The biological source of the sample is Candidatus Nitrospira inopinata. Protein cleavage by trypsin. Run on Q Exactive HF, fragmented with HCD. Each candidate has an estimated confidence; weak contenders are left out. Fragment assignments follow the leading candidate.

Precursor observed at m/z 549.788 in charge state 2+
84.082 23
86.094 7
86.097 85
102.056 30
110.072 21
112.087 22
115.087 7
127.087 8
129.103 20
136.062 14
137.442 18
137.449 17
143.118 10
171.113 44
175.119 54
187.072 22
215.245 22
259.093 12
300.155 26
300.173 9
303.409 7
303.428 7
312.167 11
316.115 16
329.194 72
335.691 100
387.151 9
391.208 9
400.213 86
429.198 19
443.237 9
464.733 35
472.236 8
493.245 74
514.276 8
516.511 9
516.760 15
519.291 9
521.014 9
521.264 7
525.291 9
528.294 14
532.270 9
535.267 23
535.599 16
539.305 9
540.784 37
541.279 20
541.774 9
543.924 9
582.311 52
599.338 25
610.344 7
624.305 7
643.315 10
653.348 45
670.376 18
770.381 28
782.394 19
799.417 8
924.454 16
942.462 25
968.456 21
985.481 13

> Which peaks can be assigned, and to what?
- 175.119: y_1
- 329.194: y_3
- 599.338: y_6
- 300.173: y_6 2+
- 670.376: y_7
- 335.691: y_7 2+
- 799.417: y_8
- 400.213: y_8 2+
- 464.733: y_9 2+
- 985.481: y_10
- 493.245: y_10 2+
- 171.113: b_2
- 300.155: b_3
- 429.198: b_4
- 770.381: b_8
- 924.454: b_10
- 312.167: y_3-NH3
- 525.291: y_5-NH3
- 582.311: y_6-NH3
- 653.348: y_7-NH3
- 782.394: y_8-NH3
- 391.208: y_8-H2O 2+
- 968.456: y_10-NH3
- 143.118: a_2
- 540.784: prec-H2O 2+
- 541.279: prec-NH3 2+
- 187.072: internal GE
- 259.093: internal EE
- 316.115: internal GEE
- 387.151: internal GEEA
- 86.097: immonium L/I
- 102.056: immonium E
- 112.087: immonium R-NH3

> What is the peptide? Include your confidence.
LGEEAGGRPGR 99%

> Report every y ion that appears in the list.
y1, y3, y6, y7, y8, y9 and y10.

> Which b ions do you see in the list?
b2, b3, b4, b8 and b10.

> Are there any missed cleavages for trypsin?
There are none.